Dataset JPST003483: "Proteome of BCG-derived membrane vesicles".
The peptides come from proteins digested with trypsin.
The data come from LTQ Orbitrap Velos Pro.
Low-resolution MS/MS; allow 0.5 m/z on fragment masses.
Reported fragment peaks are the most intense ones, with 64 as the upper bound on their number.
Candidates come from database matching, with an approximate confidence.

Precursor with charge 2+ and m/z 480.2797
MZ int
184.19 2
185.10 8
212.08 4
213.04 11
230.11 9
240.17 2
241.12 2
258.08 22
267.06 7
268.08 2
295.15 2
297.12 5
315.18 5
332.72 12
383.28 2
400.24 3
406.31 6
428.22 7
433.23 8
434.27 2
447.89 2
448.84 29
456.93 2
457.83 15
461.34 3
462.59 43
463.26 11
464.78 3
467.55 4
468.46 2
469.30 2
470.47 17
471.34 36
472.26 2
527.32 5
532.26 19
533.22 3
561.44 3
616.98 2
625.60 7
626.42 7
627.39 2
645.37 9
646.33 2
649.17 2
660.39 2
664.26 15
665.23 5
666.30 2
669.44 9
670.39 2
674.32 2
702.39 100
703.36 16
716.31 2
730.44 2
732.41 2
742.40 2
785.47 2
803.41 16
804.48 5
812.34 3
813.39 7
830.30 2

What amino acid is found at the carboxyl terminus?
Lysine [K].

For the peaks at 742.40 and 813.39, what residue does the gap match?
That is a gap of 70.99, so it matches alanine (A) (residue mass 71.04).

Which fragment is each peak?
230.11 (a2) | 258.08 (b2) | 297.12 (b3-H2O) | 315.18 (b3) | 400.24 (a4) | 428.22 (b4) | 433.23 (y4) | 434.27 (y4 isotope) | 471.34 (parent-H2O++) | 527.32 (b5) | 532.26 (y5) | 533.22 (y5 isotope) | 645.37 (y6) | 646.33 (y6 isotope) | 702.39 (y7) | 703.36 (y7 isotope) | 742.40 (b7) | 803.41 (y8) | 804.48 (y8 isotope) | 813.39 (b8)

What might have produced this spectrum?
[Carbamidomethyl]-VTGLVNTAK 85%

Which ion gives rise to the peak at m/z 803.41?
m/z 803.41 is identified as y8, representing the last 8 residues (TGLVNTAK), charge 1+.

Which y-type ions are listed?
y4, y5, y6, y7 and y8.

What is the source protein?
Putative lipoprotein LprB (lprB, P9WK53), residues 69 to 77.